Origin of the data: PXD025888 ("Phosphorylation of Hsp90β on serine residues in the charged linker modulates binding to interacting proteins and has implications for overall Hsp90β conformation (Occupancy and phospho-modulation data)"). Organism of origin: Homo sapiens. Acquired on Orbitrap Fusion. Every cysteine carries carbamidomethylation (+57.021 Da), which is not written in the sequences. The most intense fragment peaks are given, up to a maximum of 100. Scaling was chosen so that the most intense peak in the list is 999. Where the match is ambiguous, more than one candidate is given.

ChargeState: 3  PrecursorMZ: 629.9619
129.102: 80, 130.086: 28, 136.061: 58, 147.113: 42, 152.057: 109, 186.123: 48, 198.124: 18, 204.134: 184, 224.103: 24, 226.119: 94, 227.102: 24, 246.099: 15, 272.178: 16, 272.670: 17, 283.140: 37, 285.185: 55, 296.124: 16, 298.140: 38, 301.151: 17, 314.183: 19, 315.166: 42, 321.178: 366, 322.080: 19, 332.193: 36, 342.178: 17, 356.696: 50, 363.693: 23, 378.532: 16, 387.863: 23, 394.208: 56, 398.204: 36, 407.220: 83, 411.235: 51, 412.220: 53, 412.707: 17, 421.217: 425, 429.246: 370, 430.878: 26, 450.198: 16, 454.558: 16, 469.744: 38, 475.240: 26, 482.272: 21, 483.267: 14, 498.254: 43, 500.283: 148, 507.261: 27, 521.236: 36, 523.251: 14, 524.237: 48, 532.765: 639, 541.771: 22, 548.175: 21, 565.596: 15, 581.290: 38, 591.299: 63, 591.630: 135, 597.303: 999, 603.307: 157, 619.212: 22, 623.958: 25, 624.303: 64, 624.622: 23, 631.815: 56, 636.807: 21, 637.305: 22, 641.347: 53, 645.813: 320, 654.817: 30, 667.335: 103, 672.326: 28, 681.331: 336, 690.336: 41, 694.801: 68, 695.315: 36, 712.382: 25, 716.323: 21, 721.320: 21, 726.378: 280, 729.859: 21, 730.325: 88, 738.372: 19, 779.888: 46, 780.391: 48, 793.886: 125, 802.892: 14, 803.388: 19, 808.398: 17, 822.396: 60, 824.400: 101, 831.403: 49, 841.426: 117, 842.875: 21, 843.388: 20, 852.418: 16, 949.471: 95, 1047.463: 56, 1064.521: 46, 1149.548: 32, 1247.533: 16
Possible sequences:
1) RRVNDAEPGS[Phospho]PEAPQGK (0.99)
Precursor mass error: +0.1 ppm
Share of listed intensity explained: 77%
Bond coverage: 12 of 16
Taxon: Homo sapiens
Precursor neutral mass: 1886.864 Da
Stretches of unproven order: R1-D5
Explained peaks: 129.10 is y1-H2O; 130.09 is y1-NH3; 147.11 is y1; 186.12 is y2-H2O; 198.12 is internal-PQ-CO; 204.13 is y2; 226.12 is internal-PQ; 227.10 is internal-EP; 283.14 is internal-PQG; 298.14 is internal-AEP; 314.18 is y3-H2O; 315.17 is y6^2+; 321.18 is b5^2+; 322.08 is internal-PGS[Phospho]; 332.19 is y3; 356.70 is b6^2+; 363.69 is y7^2+; 398.20 is y8-H3PO4^2+; 411.24 is y4-H2O; 412.22 is y4-NH3; 412.71 is b7-NH3^2+; 421.22 is b7^2+; 429.25 is y4; 469.74 is b8^2+; 475.24 is y10-H3PO4^2+; 498.25 is b9^2+; 500.28 is y5; 523.25 is internal-PEAPQ; 532.77 is b10-H3PO4^2+; 548.18 is internal-PGS[Phospho]PE; 581.29 is b11-H3PO4^2+; 597.30 is parent-H3PO4^3+; 619.21 is internal-PGS[Phospho]PEA; 623.96 is parent-H2O^3+; 641.35 is b5; 645.81 is b12-H3PO4^2+; 681.33 is b13-H3PO4^2+; 694.80 is b12^2+; 712.38 is b6; 721.32 is b13-H2O^2+; 726.38 is y7; 729.86 is b14-H3PO4^2+; 730.33 is b13^2+; 793.89 is b15-H3PO4^2+; 822.40 is b16-H3PO4^2+; 824.40 is b7-NH3; 841.43 is b7; 842.88 is b15^2+; 843.39 is b15^2+ iso1; 852.42 is y9-H3PO4; 949.47 is y10-H3PO4; 1064.52 is b10-H3PO4; 1149.55 is y12-H3PO4; 1247.53 is y12